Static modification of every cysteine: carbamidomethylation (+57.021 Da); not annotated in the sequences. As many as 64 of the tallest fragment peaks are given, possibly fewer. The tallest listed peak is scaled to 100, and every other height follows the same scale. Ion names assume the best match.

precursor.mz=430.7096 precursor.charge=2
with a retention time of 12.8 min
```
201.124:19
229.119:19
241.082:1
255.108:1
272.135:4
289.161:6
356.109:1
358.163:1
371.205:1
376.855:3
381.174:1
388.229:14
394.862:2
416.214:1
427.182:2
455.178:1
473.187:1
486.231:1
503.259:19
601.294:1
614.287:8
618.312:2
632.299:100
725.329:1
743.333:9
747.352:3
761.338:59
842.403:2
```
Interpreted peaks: {"201.124": "a2+", "229.119": "b2+", "272.135": "y2-NH3+", "289.161": "y2+", "358.163": "b3+", "371.205": "y3-NH3+", "381.174": "y6++", "388.229": "y3+", "455.178": "b4-H2O+", "473.187": "b4+", "486.231": "y4-NH3+", "503.259": "y4+", "614.287": "y5-H2O+", "632.299": "y5+", "743.333": "y6-H2O+", "761.338": "y6+"}
Suggested sequence: VEEDVNR
Match confidence: 99%
Intensity explained: 92%
Order not fixed by the main ion series: N6-R7

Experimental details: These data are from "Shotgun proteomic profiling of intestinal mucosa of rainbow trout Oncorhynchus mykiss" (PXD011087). The sample is from Oncorhynchus mykiss. Protease used: trypsin. Mass spectrometer: TripleTOF 5600.